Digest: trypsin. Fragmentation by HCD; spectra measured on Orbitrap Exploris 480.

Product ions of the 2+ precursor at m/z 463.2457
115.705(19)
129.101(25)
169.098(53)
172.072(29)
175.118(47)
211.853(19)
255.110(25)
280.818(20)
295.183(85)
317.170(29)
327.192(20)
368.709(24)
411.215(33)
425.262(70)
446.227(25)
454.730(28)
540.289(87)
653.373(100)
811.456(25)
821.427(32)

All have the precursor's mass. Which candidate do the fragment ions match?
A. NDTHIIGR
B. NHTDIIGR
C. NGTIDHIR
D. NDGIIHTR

The answer is NGTIDHIR, option C.

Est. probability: 99%
Ion assignments:
* 172.07 = b2
* 175.12 = y1
* 255.11 = b3-H2O
* 327.19 = y5(2+)
* 368.71 = y6-H2O(2+)
* 425.26 = y3
* 454.73 = p-NH3(2+)
* 540.29 = y4
* 653.37 = y5
* 811.46 = y7